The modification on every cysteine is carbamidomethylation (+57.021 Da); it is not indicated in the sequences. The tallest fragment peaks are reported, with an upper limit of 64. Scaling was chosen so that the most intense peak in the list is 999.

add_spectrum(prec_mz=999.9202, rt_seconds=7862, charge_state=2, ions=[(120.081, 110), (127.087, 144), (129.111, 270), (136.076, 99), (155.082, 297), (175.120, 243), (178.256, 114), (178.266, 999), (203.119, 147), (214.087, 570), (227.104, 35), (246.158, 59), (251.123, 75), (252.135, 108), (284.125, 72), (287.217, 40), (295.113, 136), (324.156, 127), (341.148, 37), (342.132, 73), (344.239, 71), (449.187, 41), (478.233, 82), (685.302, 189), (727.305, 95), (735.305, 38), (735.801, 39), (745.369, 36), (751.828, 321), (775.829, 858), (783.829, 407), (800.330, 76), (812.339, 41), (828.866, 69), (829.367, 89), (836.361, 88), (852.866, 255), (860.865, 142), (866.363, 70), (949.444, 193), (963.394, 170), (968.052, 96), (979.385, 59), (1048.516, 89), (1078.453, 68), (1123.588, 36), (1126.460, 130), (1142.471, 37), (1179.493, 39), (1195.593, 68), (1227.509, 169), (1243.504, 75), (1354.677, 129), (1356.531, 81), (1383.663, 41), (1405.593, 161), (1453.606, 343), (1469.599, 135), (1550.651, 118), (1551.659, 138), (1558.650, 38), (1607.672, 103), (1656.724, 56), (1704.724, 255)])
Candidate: FM[Oxidation]PGPPETYYDMSYER (0.99)
Modifications: oxidation on M2; Elemental formula: C90H123N19O29S2; Calculated monoisotopic mass: 1997.8176 Da; Bond coverage: 11 of 15; Protein match: Probable 4-hydroxyphenylpyruvate dioxygenase protein (RHE_CH01745, Q2K9E6)
Peak labels:
175.120  y1
685.302  y5
800.330  y6
963.394  y7
1126.460  y8
1227.509  y9
1356.531  y10
1453.606  y11
727.305  y11(2+)
1550.651  y12
775.829  y12(2+)
1607.672  y13
1704.724  y14
852.866  y14(2+)
295.113  b2
449.187  b4
252.135  internal PGP
324.156  internal PPE
478.233  internal PGPPE
120.081  imm. F
136.076  imm. Y
1551.659  y12 M+1

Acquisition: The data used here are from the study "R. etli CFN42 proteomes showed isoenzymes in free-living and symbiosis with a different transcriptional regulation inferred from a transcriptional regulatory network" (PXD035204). The sample derives from Rhizobium etli CFN 42. Sample conditions: strain: CFN42; material: bacteroids from root nodules; setting: symbiosis with Phaseolus vulgaris; time: 18 days post-inoculation. Peptides were produced with trypsin as the protease. MS instrument: LTQ | fragmentation: HCD.